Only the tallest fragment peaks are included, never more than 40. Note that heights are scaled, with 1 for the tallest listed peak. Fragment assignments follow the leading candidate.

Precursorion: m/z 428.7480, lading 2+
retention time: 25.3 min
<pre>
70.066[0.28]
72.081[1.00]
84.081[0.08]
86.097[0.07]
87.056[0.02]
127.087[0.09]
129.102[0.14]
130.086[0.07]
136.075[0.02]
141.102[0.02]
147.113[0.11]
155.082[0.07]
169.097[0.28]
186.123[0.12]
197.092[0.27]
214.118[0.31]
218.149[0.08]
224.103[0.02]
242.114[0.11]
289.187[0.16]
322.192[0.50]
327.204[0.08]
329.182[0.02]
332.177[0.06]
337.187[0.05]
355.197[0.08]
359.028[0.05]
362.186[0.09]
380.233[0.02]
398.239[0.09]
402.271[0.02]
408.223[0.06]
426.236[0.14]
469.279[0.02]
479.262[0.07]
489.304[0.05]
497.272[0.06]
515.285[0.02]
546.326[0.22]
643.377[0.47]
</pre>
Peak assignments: 147.113 -> y1; 218.149 -> y2; 289.187 -> y3; 402.271 -> y4; 489.304 -> y5; 546.326 -> y6; 643.377 -> y7; 322.192 -> y7^2; 214.118 -> b2; 129.102 -> y1-18; 130.086 -> y1-17; 197.092 -> b2-17; 186.123 -> a2; 127.087 -> internal PG-28; 155.082 -> internal PG; 224.103 -> internal PGS-18; 242.114 -> internal PGS; 329.182 -> internal GSLA; 355.197 -> internal PGSL; 426.236 -> internal PGSLA; 497.272 -> internal PGSLAA; 70.066 -> Imm-P; 72.081 -> Imm-V; 84.081 -> Imm-K-17; 86.097 -> Imm-L/I; 87.056 -> Imm-N
Top hit: VNPGSLAAK, secure, 99%
Mods: none; Elemental formula: C37H65N11O12; Monoisotopic mass: 855.4814 Da; Bond coverage: 7 of 8; From protein: PDZ and LIM domain protein Zasp (DPMN_030916, A0A9D4RGT9); Organism: Dreissena polymorpha; Observed mass: 855.481 Da

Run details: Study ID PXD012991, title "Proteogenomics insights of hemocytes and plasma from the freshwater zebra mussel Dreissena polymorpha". The analysed material came from Dreissena polymorpha. The protease used was trypsin. Instrument | Q Exactive.